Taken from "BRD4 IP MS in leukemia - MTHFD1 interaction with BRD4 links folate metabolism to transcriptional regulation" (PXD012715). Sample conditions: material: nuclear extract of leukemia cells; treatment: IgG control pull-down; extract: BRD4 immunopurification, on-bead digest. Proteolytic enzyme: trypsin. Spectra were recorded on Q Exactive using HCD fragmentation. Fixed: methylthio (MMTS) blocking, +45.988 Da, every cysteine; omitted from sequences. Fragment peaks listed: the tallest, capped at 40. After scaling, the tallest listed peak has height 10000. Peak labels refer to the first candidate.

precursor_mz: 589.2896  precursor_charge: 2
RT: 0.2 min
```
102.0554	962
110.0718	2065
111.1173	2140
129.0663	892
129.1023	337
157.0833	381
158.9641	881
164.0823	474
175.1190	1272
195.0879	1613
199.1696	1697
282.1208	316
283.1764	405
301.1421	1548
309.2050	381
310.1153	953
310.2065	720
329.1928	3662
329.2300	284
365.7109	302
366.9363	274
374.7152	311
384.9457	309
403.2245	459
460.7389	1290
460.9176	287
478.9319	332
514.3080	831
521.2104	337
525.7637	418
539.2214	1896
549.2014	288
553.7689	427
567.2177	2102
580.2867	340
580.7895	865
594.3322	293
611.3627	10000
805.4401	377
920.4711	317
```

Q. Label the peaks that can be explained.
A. 611.36 y6, 329.19 y3, 567.22 b6, 110.07 immonium H, 539.22 a6, 195.09 int. GH, 460.74 y9^2+, 175.12 y1, 102.06 immonium E, 310.12 int. DGH, 129.07 b2, 514.31 y5, 403.22 y8^2+, 553.77 y11^2+, 283.18 int. PGK, 805.44 y8, 580.29 p-18^2+, 920.47 y9, 374.72 y7^2+, 594.33 y6-17, 549.20 b6-18

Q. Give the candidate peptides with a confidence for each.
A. AGEDGHPGKPGR (confidence 0.99)

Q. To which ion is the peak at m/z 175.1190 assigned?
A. The peak at m/z 175.1190 is y1: the last residue (R), charge 1+.

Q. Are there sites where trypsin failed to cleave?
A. The peptide contains none.

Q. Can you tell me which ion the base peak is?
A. At m/z 611.3627 the ion is y6, which denotes the last 6 residues (PGKPGR), charge 1+.

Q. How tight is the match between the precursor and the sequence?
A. Calculated m/z 589.2891 implies an error of +0.9 ppm.